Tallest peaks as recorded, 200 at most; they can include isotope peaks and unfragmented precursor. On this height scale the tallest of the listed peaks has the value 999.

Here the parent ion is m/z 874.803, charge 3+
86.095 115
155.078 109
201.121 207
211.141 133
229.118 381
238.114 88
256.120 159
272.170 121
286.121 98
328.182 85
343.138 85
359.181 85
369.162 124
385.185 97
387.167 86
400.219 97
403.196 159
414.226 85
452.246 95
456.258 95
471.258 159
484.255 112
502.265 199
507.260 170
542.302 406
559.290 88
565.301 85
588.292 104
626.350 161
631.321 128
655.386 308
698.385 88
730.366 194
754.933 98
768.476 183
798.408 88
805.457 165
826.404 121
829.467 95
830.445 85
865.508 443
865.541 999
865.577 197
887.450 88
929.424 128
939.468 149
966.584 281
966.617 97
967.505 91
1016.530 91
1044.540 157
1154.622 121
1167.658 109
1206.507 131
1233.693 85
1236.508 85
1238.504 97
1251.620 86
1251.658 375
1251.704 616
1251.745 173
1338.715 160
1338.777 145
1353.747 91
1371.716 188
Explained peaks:
272.17	y2
471.26	y4
542.30	y5
655.39	y6
768.48	y7
865.54	y8
966.58	y9
1154.62	y11
1251.70	y12
626.35	y12²⁺
1338.72	y13
229.12	b2
328.18	b3
730.37	b7
1371.72	b14
1233.69	y12-H2O
565.30	b6-H2O
201.12	a2
286.12	internal PGM
387.17	internal PGMT
403.20	internal PGTF
502.27	internal PGTFV
559.29	internal PGTFVG
86.10	imm L/I
Possible sequences:
  VEVPGTFVGPSTLSPGMTPLLAAQPR: near certain, 99%
PTMs: none
Matched intensity: 51%
Bond coverage: 13 of 25
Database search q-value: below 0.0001
Measured neutral mass: 2621.387 Da
Order not fixed by the main ion series: V1-E2, P4-F7, V8-L13, G16-M17, A23-Q24, P25-R26

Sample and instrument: The sample was obtained from Homo sapiens. Experimental condition: material: induced pluripotent stem cells; strain: 32R1-P32. Protein cleavage by trypsin. Note that the instrument was TripleTOF 5600.